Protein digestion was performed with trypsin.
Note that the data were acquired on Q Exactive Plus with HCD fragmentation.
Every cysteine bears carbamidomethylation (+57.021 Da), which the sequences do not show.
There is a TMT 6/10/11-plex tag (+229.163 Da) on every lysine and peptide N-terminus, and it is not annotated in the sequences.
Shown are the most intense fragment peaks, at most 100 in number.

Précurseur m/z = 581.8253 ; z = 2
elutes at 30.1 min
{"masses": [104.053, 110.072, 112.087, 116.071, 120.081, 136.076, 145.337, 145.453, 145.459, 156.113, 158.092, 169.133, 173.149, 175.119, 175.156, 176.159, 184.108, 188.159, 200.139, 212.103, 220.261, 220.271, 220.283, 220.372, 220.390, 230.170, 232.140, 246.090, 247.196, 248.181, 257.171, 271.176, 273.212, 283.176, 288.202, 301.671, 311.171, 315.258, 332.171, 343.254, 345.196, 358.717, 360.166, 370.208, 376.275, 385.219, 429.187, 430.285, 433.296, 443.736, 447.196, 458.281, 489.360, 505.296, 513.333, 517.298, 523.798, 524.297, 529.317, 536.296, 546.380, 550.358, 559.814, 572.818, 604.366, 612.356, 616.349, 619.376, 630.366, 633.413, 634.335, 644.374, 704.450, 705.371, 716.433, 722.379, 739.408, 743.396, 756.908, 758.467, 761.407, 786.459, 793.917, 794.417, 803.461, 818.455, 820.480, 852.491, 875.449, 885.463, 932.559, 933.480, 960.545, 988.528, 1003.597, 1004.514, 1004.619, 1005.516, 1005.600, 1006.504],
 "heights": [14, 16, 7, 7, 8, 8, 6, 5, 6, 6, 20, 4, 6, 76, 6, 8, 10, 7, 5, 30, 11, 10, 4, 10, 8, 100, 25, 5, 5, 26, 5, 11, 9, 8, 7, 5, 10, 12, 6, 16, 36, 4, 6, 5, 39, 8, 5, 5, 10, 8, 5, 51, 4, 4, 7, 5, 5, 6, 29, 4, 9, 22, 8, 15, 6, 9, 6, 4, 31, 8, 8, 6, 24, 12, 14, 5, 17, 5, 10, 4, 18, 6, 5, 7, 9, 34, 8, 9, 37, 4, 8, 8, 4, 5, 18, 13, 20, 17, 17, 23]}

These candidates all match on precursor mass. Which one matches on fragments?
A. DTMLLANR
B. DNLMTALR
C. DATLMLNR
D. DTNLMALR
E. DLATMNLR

Option E. A count of matched b and y ions gives 5 for A, 6 for B, 6 for C, 6 for D and 12 for E.

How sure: confident, 99%
Fragment annotation: M immonium at 104.053 | R-NH3 immonium at 112.087 | y1-NH3 at 158.092 | y1 at 175.119 | cleaved tag at 230.170 | y2-NH3 at 271.176 | y2 at 288.202 | b1 at 345.196 | y3-NH3 at 385.219 | a2 at 430.285 | b2 at 458.281 | b3 at 529.317 | parent-H2O++ at 572.818 | b4-H2O at 612.356 | b4 at 630.366 | y5 at 634.335 | y6 at 705.371 | b5-H2O at 743.396 | b5 at 761.407 | y7 at 818.455 | b6 at 875.449 | b7 at 988.528
Likely co-fragmented peptide: LDASGLK (2+, m/z 581.37): y1 at 376.275 | y2 at 489.360 | y3 at 546.380 | b4 at 616.349 | y4 at 633.413 | y5 at 704.450 | b6 at 786.459